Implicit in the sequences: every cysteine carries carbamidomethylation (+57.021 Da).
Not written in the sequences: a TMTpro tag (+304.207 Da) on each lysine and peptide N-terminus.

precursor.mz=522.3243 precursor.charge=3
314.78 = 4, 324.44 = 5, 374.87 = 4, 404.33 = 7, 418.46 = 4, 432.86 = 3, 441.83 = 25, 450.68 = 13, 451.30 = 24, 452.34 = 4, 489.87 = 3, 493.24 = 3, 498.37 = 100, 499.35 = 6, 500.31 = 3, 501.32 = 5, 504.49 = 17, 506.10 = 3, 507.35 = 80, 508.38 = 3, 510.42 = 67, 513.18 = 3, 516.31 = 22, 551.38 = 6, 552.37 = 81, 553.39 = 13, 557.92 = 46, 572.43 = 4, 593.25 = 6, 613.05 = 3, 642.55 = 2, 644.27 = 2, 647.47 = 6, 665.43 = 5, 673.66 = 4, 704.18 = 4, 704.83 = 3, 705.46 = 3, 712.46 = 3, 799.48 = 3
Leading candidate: VPPNSTLTK
Confidence: confident, 99%
Alternatives: none in contention
Elemental formula: C58[13C]14H123N13[15N]4O20
Theoretical neutral mass: 1563.9481 Da
Precursor error: +1.9 ppm
Intensity explained: 73%
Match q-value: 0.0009
Species: Homo sapiens
Peak identities: {"y1": 451.30, "y2": 552.37, "y3": 665.43, "b1": 404.33, "b2": 501.32, "b4": 712.46, "b5": 799.48, "b6++": 450.68, "b7++": 507.35, "b8++": 557.92, "y3-H2O": 647.47, "b6-H2O++": 441.83, "b7-H2O++": 498.37, "precursor-H2O+++": 516.31, "y1 13C": 452.34, "y2 13C": 553.39}

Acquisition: Taxon: Homo sapiens. The protease used was trypsin. Run on Orbitrap Eclipse, fragmented with CID. Expect fragment mass errors of up to 0.5 m/z.